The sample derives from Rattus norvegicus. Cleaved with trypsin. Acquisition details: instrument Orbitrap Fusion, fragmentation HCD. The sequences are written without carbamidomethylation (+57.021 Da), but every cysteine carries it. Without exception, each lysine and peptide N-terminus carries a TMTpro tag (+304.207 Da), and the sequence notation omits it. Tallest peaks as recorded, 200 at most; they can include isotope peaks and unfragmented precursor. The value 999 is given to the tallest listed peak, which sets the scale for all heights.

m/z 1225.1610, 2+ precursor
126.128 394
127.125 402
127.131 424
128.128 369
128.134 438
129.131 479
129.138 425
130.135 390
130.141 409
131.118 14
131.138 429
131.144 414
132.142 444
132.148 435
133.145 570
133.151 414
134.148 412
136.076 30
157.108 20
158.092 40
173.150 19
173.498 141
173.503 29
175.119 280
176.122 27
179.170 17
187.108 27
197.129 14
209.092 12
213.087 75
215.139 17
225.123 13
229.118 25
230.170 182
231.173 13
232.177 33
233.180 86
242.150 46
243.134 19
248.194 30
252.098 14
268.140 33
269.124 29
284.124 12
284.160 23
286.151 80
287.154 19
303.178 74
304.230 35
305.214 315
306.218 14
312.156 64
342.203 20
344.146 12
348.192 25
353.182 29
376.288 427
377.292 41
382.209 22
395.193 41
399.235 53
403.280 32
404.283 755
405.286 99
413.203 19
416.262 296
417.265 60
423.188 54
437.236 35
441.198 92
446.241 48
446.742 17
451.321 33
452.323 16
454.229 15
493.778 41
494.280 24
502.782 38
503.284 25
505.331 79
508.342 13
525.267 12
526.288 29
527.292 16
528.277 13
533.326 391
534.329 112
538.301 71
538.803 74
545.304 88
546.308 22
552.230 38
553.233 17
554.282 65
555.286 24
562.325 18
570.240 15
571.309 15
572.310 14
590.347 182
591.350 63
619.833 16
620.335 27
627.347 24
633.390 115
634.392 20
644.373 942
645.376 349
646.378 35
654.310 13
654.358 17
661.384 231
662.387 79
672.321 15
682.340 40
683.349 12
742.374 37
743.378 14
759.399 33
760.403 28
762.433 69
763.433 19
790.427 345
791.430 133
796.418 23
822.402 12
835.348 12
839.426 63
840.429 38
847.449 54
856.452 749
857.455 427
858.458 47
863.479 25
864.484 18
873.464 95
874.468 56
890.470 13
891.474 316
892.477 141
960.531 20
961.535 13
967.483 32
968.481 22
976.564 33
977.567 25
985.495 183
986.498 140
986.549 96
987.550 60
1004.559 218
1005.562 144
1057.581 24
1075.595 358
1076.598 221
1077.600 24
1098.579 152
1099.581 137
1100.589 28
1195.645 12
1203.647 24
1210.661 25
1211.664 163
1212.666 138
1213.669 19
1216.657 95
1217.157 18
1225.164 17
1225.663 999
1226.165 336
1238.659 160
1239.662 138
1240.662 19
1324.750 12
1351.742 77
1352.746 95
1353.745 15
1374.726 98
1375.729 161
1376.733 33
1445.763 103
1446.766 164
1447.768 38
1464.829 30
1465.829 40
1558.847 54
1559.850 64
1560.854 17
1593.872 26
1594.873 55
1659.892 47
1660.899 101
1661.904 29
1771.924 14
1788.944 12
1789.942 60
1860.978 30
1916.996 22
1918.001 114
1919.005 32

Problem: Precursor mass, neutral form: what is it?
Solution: By the relation M = (m/z − 1.00728) × 2, M is 2448.307 Da.

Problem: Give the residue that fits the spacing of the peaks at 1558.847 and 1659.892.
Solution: The gap equals 101.045 and corresponds to threonine (T), which has a residue mass of 101.048.

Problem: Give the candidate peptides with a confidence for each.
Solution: VEGAETLAYLIEPDVELQR
Confidence: near certain, 99%

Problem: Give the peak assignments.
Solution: 175.119 -> y1 +R, 303.178 -> y2 +Q, 416.262 -> y3 +L, 545.304 -> y4 +E, 644.373 -> y5 +V, 759.399 -> y6 +D, 856.452 -> y7 +P, 985.495 -> y8 +E, 1098.579 -> y9 +I, 1211.664 -> y10 +L, 1374.726 -> y11 +Y, 1445.763 -> y12 +A, 1558.847 -> y13 +L, 1659.892 -> y14 +T, 1788.944 -> y15 +E, 1916.996 -> y17 +GA, 404.283 -> b1 +V, 533.326 -> b2 +E, 590.347 -> b3 +G, 661.384 -> b4 +A, 790.427 -> b5 +E, 891.474 -> b6 +T, 1004.559 -> b7 +L, 1075.595 -> b8 +A, 1238.659 -> b9 +Y, 1351.742 -> b10 +L, 1464.829 -> b11 +I, 1593.872 -> b12 +E, 157.108 -> y1-H2O, 158.092 -> y1-NH3, 286.151 -> y2-NH3, 399.235 -> y3-NH3, 527.292 -> y4-H2O, 528.277 -> y4-NH3, 627.347 -> y5-NH3, 742.374 -> y6-NH3, 839.426 -> y7-NH3, 967.483 -> y8-H2O, 1771.924 -> y15-NH3, 873.464 -> b6-H2O, 986.549 -> b7-H2O, 1057.581 -> b8-H2O, 376.288 -> a1, 505.331 -> a2, 633.390 -> a4, 762.433 -> a5, 863.479 -> a6, 976.564 -> a7, 1210.661 -> a9, 1216.657 -> precursor-NH3++, 1225.164 -> precursor++, 197.129 -> int. TL-H2O, 213.087 -> int. PD, 215.139 -> int. TL, 225.123 -> int. IE-H2O, 229.118 -> int. VE, 242.150 -> int. LQ, 243.134 -> int. IE, 312.156 -> int. PDV, 342.203 -> int. VEL, 344.146 -> int. DVE, 348.192 -> int. LAY, 441.198 -> int. EPDV, 554.282 -> int. PDVEL, 682.340 -> int. PDVELQ, 136.076 -> imm(Y), 305.214 -> cleaved tag, 126.128 -> tag reporter, 127.125 -> tag reporter, 127.131 -> tag reporter, 128.128 -> tag reporter, 128.134 -> tag reporter, 129.131 -> tag reporter, 129.138 -> tag reporter, 130.135 -> tag reporter, 130.141 -> tag reporter, 131.138 -> tag reporter, 131.144 -> tag reporter, 132.142 -> tag reporter, 132.148 -> tag reporter, 133.145 -> tag reporter, 133.151 -> tag reporter, 134.148 -> tag reporter, 176.122 -> y1 M+1, 287.154 -> y2-NH3 M+1, 306.218 -> cleaved tag M+1, 377.292 -> a1 M+1, 405.286 -> b1 M+1, 417.265 -> y3 M+1, 534.329 -> b2 M+1, 546.308 -> y4 M+1, 555.286 -> int. PDVEL M+1, 591.350 -> b3 M+1, 634.392 -> a4 M+1, 645.376 -> y5 M+1, 646.378 -> y5 M+2, 662.387 -> b4 M+1, 683.349 -> int. PDVELQ M+1, 743.378 -> y6-NH3 M+1, 760.403 -> y6 M+1, 763.433 -> a5 M+1, 791.430 -> b5 M+1, 840.429 -> y7-NH3 M+1, 857.455 -> y7 M+1, 858.458 -> y7 M+2, 864.484 -> a6 M+1, 874.468 -> b6-H2O M+1, 892.477 -> b6 M+1, 968.481 -> y8-H2O M+1, 977.567 -> a7 M+1, 986.498 -> y8 M+1, 987.550 -> b7-H2O M+1, 1005.562 -> b7 M+1, 1076.598 -> b8 M+1, 1077.600 -> b8 M+2, 1099.581 -> y9 M+1, 1100.589 -> y9 M+2, 1212.666 -> y10 M+1, 1213.669 -> y10 M+2, 1217.157 -> precursor-NH3++ M+1, 1239.662 -> b9 M+1, 1240.662 -> b9 M+2, 1352.746 -> b10 M+1, 1353.745 -> b10 M+2, 1375.729 -> y11 M+1, 1376.733 -> y11 M+2, 1446.766 -> y12 M+1, 1447.768 -> y12 M+2, 1465.829 -> b11 M+1, 1559.850 -> y13 M+1, 1560.854 -> y13 M+2

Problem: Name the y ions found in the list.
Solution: y1, y2, y3, y4, y5, y6, y7, y8, y9, y10, y11, y12, y13, y14, y15 and y17.

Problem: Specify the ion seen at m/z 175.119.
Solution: The annotation at m/z 175.119 is y1, which stands for the last residue (R), charge 1+.

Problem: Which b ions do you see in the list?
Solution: b1, b2, b3, b4, b5, b6, b7, b8, b9, b10, b11 and b12.